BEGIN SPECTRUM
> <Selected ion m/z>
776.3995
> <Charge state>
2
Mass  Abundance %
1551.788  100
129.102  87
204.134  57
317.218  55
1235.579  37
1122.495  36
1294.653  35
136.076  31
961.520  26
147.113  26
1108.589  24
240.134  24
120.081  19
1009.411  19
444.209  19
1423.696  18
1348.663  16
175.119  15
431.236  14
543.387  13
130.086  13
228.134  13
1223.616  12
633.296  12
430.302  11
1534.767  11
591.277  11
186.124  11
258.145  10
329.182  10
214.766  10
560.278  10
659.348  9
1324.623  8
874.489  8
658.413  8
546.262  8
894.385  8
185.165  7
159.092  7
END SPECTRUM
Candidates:
1. KEADFSTDDLILGK 99%
Formula: C68H110N16O25 | Theoretical neutral mass: 1550.7828 Da | Error: +1.1 ppm | Explained intensity: 82% | Cleavages seen: 12 of 13 | Observed mass: 1550.784 Da
Fragment assignments:
* 147.113 = y1
* 204.134 = y2
* 317.218 = y3
* 430.302 = y4
* 543.387 = y5
* 658.413 = y6
* 874.489 = y8
* 961.520 = y9
* 1108.589 = y10
* 1223.616 = y11
* 1294.653 = y12
* 1423.696 = y13
* 258.145 = b2
* 329.182 = b3
* 444.209 = b4
* 591.277 = b5
* 894.385 = b8
* 1009.411 = b9
* 1122.495 = b10
* 1235.579 = b11
* 1348.663 = b12
* 129.102 = y1-H2O
* 130.086 = y1-NH3
* 186.124 = y2-H2O
* 240.134 = b2-H2O
* 1551.788 = precursor
* 120.081 = F immonium

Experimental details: This sample is of Nicotiana benthamiana origin. Sample details: material: leaf; extract: streptavidin-enriched biotinylated proteins; treatment: biotin labelling; method: Q Exactive HF, top7; pooled peak list. Cleaved with trypsin. Multiply charged fragments may be listed at their singly charged m/z, since the data were charge-deconvoluted.